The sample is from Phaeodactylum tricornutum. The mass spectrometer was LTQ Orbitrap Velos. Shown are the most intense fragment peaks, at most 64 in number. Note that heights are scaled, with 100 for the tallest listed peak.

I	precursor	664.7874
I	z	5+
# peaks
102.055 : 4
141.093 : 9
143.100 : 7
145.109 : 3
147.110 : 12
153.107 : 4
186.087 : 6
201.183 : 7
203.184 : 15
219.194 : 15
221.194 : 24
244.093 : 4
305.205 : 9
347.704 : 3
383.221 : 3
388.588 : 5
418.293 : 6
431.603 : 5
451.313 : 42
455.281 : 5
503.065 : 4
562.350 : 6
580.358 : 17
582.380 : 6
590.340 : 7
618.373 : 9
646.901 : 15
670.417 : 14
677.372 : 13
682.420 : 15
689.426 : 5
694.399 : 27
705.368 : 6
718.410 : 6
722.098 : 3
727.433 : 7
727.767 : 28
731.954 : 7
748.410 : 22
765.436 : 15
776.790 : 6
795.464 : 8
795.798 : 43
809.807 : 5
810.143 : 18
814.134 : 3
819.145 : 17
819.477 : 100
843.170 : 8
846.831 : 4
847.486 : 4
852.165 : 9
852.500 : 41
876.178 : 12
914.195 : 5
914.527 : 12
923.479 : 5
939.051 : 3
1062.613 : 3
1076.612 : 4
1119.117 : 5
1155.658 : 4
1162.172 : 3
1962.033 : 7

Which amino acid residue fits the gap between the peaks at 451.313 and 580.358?
Gap: 129.045 | Match: glutamate (E) | Residue mass: 129.043

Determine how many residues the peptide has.
Length: 20 residues.

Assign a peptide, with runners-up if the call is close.
[iTRAQ8plex]-IAELK[iTRAQ8plex]EAVNK[iTRAQ8plex]GDFGAVANEK[iTRAQ8plex]
Probability correct: 0.99

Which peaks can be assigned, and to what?
102.055: immonium E, 186.087: internal AN, 244.093: internal NE, 347.704: y(3)(2+), 383.221: y(4)(2+), 418.293: b(1), 451.313: y(1), 562.350: y(2)-H2O, 580.358: y(2), 582.380: b(5)(2+), 618.373: b(3), 646.901: b(6)(2+), 670.417: b(10)(3+), 677.372: y(3)-NH3, 682.420: b(7)(2+), 689.426: b(11)(3+), 694.399: y(3), 727.767: b(12)(3+), 731.954: b(8)(2+), 748.410: y(4)-NH3, 765.436: y(4), 776.790: b(13)(3+), 795.798: b(14)(3+), 819.477: b(15)(3+), 847.486: y(5)-NH3, 852.500: b(16)(3+), 876.178: b(17)(3+), 914.195: b(18)(3+), 914.527: b(18)(3+) M+1

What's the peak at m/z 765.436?
m/z 765.436 is labelled y(4), which refers to the last 4 residues (ANEK), charge 1+.

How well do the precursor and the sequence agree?
Expected m/z 664.7917; deviation -6.5 ppm.

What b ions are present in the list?
b1, b3, b5, b6, b7, b8, b10, b11, b12, b13, b14, b15, b16, b17 and b18.